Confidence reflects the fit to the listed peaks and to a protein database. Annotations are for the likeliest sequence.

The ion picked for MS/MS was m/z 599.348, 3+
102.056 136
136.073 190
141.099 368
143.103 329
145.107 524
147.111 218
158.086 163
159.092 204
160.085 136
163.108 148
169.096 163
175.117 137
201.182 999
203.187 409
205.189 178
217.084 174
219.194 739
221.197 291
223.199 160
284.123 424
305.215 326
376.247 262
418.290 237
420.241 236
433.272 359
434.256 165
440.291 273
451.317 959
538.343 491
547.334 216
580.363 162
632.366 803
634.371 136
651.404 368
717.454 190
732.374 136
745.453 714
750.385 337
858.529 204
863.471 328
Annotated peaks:
- y1, 451.32
- y2, 580.36
- y3, 651.40
- b1, 433.27
- b3, 632.37
- b4, 745.45
- b5, 858.53
- y3-17, 634.37
- a4, 717.45
- immonium E, 102.06
- tag ion, 305.22
Interpretation: [iTRAQ8plex]-QAQILASEAEK[iTRAQ8plex] - firm, 99%
PTMs: an iTRAQ 8-plex tag on the N-terminus and an iTRAQ 8-plex tag on K11
Calculated mass: 1795.0301 Da
Cleavages seen: 7 of 10
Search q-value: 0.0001
Precursor neutral mass: 1795.022 Da

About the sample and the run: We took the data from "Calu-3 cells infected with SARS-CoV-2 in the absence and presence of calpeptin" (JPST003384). Material from Homo sapiens was analysed. Recorded for this sample: strain: Calu-3; material: cells. The digest was prepared with trypsin. The instrument was TripleTOF 5600.